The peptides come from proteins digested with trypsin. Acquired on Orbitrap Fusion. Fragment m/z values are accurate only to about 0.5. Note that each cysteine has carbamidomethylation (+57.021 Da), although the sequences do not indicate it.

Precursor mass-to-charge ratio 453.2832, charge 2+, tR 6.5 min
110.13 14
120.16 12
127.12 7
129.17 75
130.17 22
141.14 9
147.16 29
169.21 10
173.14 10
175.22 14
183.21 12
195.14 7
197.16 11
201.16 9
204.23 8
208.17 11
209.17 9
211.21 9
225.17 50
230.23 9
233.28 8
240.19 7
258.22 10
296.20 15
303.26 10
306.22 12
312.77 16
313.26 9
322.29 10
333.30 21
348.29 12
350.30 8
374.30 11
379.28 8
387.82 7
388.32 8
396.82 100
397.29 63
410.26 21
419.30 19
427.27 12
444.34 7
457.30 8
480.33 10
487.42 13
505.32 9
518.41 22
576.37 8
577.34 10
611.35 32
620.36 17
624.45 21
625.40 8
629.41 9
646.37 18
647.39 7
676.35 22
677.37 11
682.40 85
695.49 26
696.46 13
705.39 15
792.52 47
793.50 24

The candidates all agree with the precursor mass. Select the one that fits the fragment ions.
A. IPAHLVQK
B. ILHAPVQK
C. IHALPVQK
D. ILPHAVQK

Answer: A, IPAHLVQK. Matches (b and y ions) = 11 for A, 4 for B, 5 for C and 4 for D.

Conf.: firm, 99%
Assigned peaks:
mz,ion
147.16,y1
374.30,y3
487.42,y4
624.45,y5
312.77,y5++
695.49,y6
348.29,y6++
792.52,y7
396.82,y7++
211.21,b2
419.30,b4
129.17,y1-H2O
258.22,y2-NH3
183.21,a2
444.34,p-H2O++
110.13,imm. H
625.40,y5 isotope
696.46,y6 isotope
793.50,y7 isotope